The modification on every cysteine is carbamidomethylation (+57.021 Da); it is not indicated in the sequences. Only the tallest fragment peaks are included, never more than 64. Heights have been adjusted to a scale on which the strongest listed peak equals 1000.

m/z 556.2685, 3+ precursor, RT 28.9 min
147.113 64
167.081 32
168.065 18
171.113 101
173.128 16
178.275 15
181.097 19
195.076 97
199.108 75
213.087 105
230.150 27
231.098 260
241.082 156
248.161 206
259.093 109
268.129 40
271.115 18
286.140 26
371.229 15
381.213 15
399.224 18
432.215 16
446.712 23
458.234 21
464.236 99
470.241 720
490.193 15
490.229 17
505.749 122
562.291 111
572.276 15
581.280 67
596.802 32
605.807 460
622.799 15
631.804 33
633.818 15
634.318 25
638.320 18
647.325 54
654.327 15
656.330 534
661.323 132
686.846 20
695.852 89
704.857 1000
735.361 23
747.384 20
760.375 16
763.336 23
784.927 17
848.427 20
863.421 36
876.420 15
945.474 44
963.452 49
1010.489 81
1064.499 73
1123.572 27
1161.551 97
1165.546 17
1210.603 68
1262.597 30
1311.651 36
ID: EEPTSLFQRDSETK
Assignment confidence: 99%
Error: -0.6 ppm
Explained intensity: 80%
Cleavages seen: 10 of 13
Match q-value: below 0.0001
From protein: Ribosomal protein S6 kinase delta-1 (RPS6KC1, Q96S38)
Protein positions: 856-869
Taxon: Homo sapiens
Observed mass: 1665.784 Da
Residues the ladder does not order: R9-D10, S11-E12
Ion assignments: y1 147.113, int PT-CO 171.113, int PT-H2O 181.097, int PT 199.108, y2-H2O 230.150, a2 231.098, b2-H2O 241.082, y2 248.161, b2 259.093, int PTS-H2O 268.129, int PTS 286.140, int PTSL 399.224, y7++ 432.215, y4 464.236, y12+++ 470.241, y8++ 505.749, y9++ 562.291, y10-H2O++ 596.802, y10++ 605.807, y11-H2O++ 647.325, y11++ 656.330, y12-H2O++ 695.852, y12++ 704.857, y6 735.361, y13-H2O++ 760.375, y7 863.421, y8 1010.489, y9 1123.572, y10 1210.603, y11 1311.651

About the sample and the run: Species in the dataset: Homo sapiens and Mus musculus. Sample details: genotype: JMJD5 catalytically dead mutant. Peptides were generated by digestion with trypsin. The instrument in this experiment was Orbitrap Fusion Lumos; ions were fragmented by HCD.